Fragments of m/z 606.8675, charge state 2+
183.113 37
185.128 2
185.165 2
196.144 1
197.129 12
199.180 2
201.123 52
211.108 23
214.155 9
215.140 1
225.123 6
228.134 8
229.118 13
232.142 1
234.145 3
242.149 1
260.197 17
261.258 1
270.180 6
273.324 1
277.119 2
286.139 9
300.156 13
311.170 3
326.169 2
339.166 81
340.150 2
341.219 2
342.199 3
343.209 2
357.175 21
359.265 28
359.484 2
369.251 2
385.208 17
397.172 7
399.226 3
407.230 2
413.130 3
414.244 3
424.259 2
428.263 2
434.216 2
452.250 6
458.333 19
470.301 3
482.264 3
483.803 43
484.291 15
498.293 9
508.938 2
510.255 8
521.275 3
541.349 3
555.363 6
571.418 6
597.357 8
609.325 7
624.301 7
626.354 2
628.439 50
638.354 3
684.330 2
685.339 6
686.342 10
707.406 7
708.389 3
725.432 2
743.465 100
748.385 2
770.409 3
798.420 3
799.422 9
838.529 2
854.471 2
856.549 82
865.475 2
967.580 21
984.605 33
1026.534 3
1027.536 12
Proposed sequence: Q[+0.9840]VQIDGLVVLK
Est. probability: 0.99
Mods: deamidation on Q1; Molecular formula: C55H97N13O17; Calculated monoisotopic mass: 1211.7125 Da; Precursor error: +6.5 ppm; Backbone bonds with an ion: 8 of 10; From protein: Eukaryotic translation initiation factor 3 subunit H (EIF3H, O15372); Species: Homo sapiens
Peak annotations: 260.197 (y2), 359.265 (y3), 458.333 (y4), 571.418 (y5), 628.439 (y6), 743.465 (y7), 856.549 (y8), 984.605 (y9), 229.118 (b2), 357.175 (b3), 967.580 (y9-NH3), 483.803 (y9-H2O^2), 484.291 (y9-NH3^2), 211.108 (b2-H2O), 339.166 (b3-H2O), 340.150 (b3-NH3), 452.250 (b4-H2O), 624.301 (b6-H2O), 201.123 (a2), 214.155 (internal QI-CO), 228.134 (internal VQ), 242.149 (internal QI), 270.180 (internal GLV), 286.139 (internal IDG), 341.219 (internal VQI), 369.251 (internal GLVV), 385.208 (internal DGLV), 399.226 (internal IDGL)

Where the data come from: Material from Homo sapiens was analysed. Sample details: run type: fraction series; material: cell lysate tryptic digest; method: 2D SCX-RP UHPLC-MS/MS, long gradients; fraction: SCX 10 mM salt step. Protein digestion was performed with trypsin. Ions fragmented via HCD.